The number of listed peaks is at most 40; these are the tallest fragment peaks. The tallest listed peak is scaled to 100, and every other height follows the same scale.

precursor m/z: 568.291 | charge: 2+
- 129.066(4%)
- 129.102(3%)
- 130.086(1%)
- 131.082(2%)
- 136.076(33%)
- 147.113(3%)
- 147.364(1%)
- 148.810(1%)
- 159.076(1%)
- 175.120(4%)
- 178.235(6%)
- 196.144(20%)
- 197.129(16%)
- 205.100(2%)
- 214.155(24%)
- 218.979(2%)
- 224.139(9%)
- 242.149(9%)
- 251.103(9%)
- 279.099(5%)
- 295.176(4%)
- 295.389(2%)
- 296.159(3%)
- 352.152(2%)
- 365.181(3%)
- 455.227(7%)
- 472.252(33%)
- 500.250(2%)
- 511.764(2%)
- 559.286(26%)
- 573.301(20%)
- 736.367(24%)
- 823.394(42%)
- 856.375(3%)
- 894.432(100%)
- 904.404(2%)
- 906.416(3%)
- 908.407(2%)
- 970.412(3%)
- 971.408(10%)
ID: QIASYTPAER
P(correct): 99%
Elemental formula: C49H78N14O17; Calculated mass: 1134.5669 Da; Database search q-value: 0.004; Residues the ladder does not order: Q1-I2, P7-E9
Peak annotations: 175.12 y1 +R, 472.25 y4 +PAE, 573.30 y5 +T, 736.37 y6 +Y, 823.39 y7 +S, 894.43 y8 +A, 242.15 b2 +QI, 455.23 y4-17, 224.14 b2-18, 295.18 b3-18, 296.16 b3-17, 214.16 a2, 559.29 precursor-18^2, 131.08 internal AS-28, 159.08 internal AS, 251.10 internal SY, 352.15 internal SYT, 136.08 Y immonium

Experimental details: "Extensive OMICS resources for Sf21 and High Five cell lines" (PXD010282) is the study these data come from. The study covers Spodoptera frugiperda and Trichoplusia ni. Sample details: strain: High Five; material: cells; extract: tryptic peptides, high pH reversed-phase prefractionated; method: MaxQuant Andromeda peak list, HCD FTMS. The protease here was trypsin. Fragment m/z values are singly charged equivalents where a charge could be assigned, and as recorded otherwise.